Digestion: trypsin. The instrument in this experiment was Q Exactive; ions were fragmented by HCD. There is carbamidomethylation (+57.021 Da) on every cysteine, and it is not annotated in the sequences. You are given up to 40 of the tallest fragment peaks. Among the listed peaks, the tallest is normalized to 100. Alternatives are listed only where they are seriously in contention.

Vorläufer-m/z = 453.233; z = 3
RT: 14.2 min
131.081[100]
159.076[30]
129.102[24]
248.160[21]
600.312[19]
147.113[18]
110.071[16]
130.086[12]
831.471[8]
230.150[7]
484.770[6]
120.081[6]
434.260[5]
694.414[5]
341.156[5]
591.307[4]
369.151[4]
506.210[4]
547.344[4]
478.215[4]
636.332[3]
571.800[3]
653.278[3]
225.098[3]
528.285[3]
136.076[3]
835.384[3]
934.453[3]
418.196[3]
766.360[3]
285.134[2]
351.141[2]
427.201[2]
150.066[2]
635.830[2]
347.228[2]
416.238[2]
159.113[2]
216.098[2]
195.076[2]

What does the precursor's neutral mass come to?
Mass (neutral) 1356.677 Da, computed as (m/z − 1.00728) × 3.

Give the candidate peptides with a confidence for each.
SAGSSHHFLSVTK
How sure: 99%
Close rivals: n/a

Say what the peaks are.
- 147.113: y1 +K
- 248.160: y2 +T
- 347.228: y3 +V
- 434.260: y4 +S
- 547.344: y5 +L
- 694.414: y6 +F
- 831.471: y7 +H
- 416.238: y7(2+)
- 484.770: y8(2+) +H
- 528.285: y9(2+) +S
- 571.800: y10(2+) +S
- 600.312: y11(2+) +G
- 635.830: y12(2+) +A
- 159.076: b2 +SA
- 216.098: b3 +G
- 129.102: y1-H2O
- 130.086: y1-NH3
- 230.150: y2-H2O
- 591.307: y11-H2O(2+)
- 131.081: a2
- 225.098: SH internal
- 285.134: HF internal
- 369.151: GSSH internal
- 110.071: immonium H
- 120.081: immonium F
- 636.332: y12(2+) iso1

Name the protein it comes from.
Phospho-2-dehydro-3-deoxyheptonate aldolase (aroG, B6ER72), residues 201 to 213.